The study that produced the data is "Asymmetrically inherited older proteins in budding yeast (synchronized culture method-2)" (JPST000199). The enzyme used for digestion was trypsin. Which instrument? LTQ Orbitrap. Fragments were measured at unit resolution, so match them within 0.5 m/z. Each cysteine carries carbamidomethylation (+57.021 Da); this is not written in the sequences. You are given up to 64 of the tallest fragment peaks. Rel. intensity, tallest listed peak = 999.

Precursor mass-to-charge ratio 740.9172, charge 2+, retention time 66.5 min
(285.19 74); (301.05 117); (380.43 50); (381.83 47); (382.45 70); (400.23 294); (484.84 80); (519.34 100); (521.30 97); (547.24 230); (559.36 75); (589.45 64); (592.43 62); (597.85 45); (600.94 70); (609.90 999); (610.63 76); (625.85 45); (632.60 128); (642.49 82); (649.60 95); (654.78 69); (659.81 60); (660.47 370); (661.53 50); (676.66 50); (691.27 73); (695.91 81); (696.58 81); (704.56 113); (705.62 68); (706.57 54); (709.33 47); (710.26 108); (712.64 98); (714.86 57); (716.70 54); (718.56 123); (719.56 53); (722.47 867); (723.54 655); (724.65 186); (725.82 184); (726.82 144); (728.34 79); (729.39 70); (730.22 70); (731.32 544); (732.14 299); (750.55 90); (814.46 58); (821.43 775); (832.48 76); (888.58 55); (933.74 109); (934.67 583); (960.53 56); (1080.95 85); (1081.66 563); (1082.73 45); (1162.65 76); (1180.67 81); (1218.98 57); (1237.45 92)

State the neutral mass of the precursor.
1479.820 Da, where the mass equals 2 times (m/z − 1.00728).

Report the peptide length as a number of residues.
It has 13 residues.

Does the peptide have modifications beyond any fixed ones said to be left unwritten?
Yes, the peptide has a heavy SILAC label on K13.

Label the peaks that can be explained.
521.30 y5; 649.60 y6; 750.55 y7; 821.43 y8; 934.67 y9; 1081.66 y10; 609.90 y11++; 400.23 b3; 547.24 b4; 660.47 b5; 731.32 b6; 832.48 b7; 960.53 b8; 642.49 b5-H2O; 814.46 b7-H2O; 519.34 a4; 661.53 b5 isotope; 1082.73 y10 isotope

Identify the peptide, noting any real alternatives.
VYHFIATQTLGPK[+6.0201], probability 0.99

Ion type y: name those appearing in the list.
y5, y6, y7, y8, y9, y10 and y11.